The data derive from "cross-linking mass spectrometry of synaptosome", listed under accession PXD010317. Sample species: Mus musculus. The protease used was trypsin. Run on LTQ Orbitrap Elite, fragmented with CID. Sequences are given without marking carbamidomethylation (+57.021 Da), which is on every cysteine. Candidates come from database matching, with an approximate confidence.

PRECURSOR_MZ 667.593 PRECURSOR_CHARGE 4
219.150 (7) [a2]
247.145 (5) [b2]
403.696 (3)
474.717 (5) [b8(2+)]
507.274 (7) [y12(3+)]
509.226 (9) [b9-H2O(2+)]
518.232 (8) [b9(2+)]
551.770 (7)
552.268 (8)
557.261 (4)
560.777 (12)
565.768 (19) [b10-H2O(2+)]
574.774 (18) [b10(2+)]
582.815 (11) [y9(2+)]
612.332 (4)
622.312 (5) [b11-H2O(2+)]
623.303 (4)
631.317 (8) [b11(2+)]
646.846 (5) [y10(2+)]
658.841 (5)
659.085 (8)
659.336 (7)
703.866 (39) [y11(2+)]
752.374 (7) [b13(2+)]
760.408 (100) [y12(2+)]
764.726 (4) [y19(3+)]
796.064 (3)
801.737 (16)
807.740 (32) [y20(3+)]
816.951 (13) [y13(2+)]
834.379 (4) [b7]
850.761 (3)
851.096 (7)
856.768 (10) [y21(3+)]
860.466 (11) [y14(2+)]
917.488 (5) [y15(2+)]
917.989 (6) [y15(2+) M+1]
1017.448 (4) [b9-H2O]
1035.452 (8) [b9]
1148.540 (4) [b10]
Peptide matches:
#1 VFESHSFNSILNQPTRYQQIMK, probability 0.90
PTMs: none
Chemical formula: C119H183N33O35S
Cleavages seen: 10 of 21
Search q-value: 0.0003
From protein: Short transient receptor potential channel 3 (Trpc3, Q9QZC1)
Protein's organism: Mus musculus
Residues the ladder does not order: S4-F7, P14-K22